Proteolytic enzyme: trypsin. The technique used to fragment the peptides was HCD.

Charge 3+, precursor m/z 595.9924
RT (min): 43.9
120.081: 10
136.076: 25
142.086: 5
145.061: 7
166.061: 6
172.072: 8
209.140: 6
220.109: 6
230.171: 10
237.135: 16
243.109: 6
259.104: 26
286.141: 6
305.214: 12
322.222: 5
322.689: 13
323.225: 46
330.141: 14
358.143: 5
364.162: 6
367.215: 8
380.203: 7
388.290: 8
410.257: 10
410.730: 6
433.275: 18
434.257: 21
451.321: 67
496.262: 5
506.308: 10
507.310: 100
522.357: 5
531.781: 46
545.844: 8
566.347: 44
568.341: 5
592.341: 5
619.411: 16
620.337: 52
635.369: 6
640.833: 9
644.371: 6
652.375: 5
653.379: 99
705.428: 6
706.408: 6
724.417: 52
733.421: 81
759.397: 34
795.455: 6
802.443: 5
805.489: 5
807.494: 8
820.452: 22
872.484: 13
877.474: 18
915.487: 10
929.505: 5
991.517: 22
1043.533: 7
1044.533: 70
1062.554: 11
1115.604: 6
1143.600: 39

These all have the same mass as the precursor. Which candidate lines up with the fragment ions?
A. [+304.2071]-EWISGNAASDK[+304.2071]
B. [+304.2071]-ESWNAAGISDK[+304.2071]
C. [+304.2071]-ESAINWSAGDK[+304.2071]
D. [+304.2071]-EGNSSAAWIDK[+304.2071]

A, peptide [+304.2071]-EWISGNAASDK[+304.2071]. The b and y ions that match come to 12 for A, 4 for B, 3 for C and 3 for D.

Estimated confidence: 0.99
What each peak is: {"int. SG": 145.061, "int. GN": 172.072, "int. GNA": 243.109, "int. SGN": 259.104, "intact tag": 305.214, "int. SGNA": 330.141, "b1": 434.257, "y1": 451.321, "y2": 566.347, "a2": 592.341, "b2": 620.337, "y3-18": 635.369, "y3": 653.379, "a3": 705.428, "y4-18": 706.408, "y4": 724.417, "b3": 733.421, "y5": 795.455, "b4-18": 802.443, "b4": 820.452, "b5": 877.474, "b6": 991.517, "b7": 1062.554}